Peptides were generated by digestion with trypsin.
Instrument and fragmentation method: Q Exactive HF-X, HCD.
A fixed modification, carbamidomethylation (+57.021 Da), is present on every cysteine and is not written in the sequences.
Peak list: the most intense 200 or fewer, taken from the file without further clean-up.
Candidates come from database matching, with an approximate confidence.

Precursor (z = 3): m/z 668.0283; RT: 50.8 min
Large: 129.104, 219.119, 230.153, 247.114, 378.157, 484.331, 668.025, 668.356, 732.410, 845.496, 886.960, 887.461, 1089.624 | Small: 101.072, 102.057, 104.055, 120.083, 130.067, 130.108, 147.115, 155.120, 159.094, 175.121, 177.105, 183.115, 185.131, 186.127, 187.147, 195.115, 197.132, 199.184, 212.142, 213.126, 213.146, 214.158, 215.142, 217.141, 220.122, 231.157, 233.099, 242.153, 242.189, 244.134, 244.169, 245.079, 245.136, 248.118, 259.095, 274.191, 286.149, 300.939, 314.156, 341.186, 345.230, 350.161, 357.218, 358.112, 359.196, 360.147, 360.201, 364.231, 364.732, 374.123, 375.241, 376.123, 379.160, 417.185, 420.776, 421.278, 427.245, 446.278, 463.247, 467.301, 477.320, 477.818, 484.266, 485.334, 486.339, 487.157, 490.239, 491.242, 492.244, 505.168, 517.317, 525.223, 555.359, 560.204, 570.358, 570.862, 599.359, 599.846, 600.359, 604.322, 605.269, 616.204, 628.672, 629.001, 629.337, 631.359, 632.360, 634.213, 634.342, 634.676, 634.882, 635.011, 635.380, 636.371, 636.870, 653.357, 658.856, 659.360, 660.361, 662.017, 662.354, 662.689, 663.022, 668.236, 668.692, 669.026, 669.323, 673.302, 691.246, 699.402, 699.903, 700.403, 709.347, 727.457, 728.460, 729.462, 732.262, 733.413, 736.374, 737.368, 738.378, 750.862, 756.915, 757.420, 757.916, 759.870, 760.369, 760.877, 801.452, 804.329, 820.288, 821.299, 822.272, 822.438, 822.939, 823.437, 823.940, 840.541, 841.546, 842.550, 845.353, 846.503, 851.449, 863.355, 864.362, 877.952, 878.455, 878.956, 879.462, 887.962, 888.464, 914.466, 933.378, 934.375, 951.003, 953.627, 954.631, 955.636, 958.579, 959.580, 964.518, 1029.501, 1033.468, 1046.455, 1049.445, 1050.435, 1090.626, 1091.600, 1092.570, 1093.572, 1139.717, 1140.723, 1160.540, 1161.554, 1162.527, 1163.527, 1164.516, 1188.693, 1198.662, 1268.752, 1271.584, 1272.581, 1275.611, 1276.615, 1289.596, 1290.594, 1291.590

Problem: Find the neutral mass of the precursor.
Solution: Neutral mass = 3 × (m/z − 1.00728) = 2001.063 Da.

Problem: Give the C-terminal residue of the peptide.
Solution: Arginine [R].

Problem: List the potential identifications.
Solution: TKEMDEEWLLKDPIVR
Reliability: high

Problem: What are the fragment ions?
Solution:
175.12 → y1
274.19 → y2
484.33 → y4
599.36 → y5
727.46 → y6
364.23 → y6^2
840.54 → y7
420.78 → y7^2
953.63 → y8
477.32 → y8^2
1139.72 → y9
570.36 → y9^2
1268.75 → y10
634.88 → y10^2
699.40 → y11^2
756.92 → y12^2
822.44 → y13^2
886.96 → y14^2
951.00 → y15^2
634.34 → y15^3
230.15 → b2
359.20 → b3
490.24 → b4
605.27 → b5
863.36 → b7
1049.45 → b8
525.22 → b8^2
1162.53 → b9
1275.61 → b10
759.87 → b12^2
467.30 → y4-17
877.95 → y14-18^2
212.14 → b2-18
213.13 → b2-17
341.19 → b3-18
845.35 → b7-18
750.86 → b12-18^2
662.02 → precursor-18^3
662.35 → precursor-17^3
668.03 → precursor^3
242.19 → LK internal
244.13 → KD internal
245.08 → DE internal
259.10 → EE internal
357.22 → LKD internal
358.11 → EMD-18 internal
374.12 → DEE internal
376.12 → EMD internal
505.17 → EMDE internal
560.20 → DEEW internal
102.06 → immonium E
104.06 → immonium M
159.09 → immonium W
213.15 → b2-18+i
231.16 → b2+i
360.20 → b3+i
364.73 → y6^2+i
421.28 → y7^2+i
477.82 → y8^2+i
485.33 → y4+i
486.34 → y4+2i
570.86 → y9^2+i
600.36 → y5+i
634.68 → y15^3+i
635.01 → y15^3+2i
635.38 → y10^2+i
662.69 → precursor-17^3+i
663.02 → precursor-17^3+2i
668.36 → precursor^3+i
668.69 → precursor^3+2i
669.03 → precursor^3+3i
699.90 → y11^2+i
700.40 → y11^2+2i
728.46 → y6+i
729.46 → y6+2i
757.42 → y12^2+i
757.92 → y12^2+2i
760.37 → b12^2+i
760.88 → b12^2+2i
822.94 → y13^2+i
823.44 → y13^2+2i
823.94 → y13^2+3i
841.55 → y7+i
842.55 → y7+2i
864.36 → b7+i
878.46 → y14-18^2+i
878.96 → y14-18^2+2i
879.46 → y14-18^2+3i
887.46 → y14^2+i
887.96 → y14^2+2i
888.46 → y14^2+3i
954.63 → y8+i
955.64 → y8+2i
1140.72 → y9+i
1163.53 → b9+i
1276.62 → b10+i